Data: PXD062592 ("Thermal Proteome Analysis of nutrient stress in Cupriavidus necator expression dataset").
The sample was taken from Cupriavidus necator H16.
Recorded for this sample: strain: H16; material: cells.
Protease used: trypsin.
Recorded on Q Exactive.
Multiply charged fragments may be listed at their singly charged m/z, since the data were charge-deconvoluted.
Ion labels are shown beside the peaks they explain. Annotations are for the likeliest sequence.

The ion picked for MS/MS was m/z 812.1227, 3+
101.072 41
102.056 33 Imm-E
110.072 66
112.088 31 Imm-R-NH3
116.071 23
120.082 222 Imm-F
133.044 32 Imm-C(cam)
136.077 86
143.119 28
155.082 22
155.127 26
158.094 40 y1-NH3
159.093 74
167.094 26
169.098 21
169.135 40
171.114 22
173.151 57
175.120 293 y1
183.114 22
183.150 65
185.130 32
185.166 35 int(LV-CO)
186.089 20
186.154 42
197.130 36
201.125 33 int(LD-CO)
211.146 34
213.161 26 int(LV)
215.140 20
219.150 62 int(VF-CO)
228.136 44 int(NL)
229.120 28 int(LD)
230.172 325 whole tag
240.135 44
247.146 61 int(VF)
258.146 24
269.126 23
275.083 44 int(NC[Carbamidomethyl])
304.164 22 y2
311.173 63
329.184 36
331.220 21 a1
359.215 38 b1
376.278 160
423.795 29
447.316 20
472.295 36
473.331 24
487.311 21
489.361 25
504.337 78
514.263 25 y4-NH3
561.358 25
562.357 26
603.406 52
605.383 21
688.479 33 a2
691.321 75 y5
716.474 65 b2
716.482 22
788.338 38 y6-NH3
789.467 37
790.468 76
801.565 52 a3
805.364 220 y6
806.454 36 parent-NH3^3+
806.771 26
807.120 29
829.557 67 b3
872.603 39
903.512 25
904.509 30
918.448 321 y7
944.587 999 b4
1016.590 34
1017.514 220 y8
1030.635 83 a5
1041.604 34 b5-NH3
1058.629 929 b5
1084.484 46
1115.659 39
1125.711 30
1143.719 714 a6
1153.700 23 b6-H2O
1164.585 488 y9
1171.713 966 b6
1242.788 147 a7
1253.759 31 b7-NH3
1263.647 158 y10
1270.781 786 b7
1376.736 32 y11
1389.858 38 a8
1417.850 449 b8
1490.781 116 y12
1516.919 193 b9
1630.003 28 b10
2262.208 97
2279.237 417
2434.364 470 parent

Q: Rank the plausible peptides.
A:
1. [TMT6plex]-EK[TMT6plex]LDNLVFVINC[Carbamidomethyl]NLQ[Deamidated]R (near certain)

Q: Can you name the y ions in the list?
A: y1, y2, y5, y6, y7, y8, y9, y10, y11 and y12.